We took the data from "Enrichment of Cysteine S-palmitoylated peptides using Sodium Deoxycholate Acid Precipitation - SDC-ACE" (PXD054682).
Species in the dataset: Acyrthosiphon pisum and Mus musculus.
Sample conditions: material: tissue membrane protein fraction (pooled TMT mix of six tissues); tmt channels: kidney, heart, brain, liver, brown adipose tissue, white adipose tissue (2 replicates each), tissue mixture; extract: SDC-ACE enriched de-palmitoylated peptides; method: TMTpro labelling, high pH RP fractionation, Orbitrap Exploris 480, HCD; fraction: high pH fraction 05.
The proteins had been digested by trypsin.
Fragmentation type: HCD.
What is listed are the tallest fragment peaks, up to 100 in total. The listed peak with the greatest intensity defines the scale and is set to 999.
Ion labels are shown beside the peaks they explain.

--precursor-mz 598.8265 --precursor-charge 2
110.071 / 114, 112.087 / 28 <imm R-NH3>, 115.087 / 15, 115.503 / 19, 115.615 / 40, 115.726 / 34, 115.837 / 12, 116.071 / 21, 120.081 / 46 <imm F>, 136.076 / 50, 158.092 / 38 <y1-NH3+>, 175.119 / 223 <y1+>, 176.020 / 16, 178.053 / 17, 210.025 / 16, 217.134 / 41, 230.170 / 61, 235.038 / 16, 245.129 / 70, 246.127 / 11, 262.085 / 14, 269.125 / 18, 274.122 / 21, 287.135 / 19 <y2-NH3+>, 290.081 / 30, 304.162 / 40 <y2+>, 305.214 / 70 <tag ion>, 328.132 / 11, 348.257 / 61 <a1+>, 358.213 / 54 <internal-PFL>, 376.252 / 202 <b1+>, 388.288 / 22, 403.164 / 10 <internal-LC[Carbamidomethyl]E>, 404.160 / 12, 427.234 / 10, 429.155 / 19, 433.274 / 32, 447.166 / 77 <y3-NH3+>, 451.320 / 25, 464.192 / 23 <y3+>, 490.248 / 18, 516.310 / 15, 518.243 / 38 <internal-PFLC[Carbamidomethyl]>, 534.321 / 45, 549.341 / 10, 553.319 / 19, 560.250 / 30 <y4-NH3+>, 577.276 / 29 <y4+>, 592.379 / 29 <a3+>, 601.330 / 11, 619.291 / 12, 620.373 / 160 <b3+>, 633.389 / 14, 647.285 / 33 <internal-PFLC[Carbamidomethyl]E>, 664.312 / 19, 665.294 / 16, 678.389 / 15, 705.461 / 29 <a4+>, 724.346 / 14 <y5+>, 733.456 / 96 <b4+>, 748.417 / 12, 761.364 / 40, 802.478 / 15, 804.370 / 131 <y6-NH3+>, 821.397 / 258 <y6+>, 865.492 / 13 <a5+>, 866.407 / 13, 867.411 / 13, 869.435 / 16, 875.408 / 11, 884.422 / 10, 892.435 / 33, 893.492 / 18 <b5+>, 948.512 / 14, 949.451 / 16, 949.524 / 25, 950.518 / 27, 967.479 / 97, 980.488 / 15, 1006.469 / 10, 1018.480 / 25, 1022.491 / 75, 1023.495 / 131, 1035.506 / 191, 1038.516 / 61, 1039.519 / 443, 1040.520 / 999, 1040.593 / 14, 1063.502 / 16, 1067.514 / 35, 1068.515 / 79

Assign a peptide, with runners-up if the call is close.
[TMTpro]-APFLC[Carbamidomethyl]ER (confidence 99%)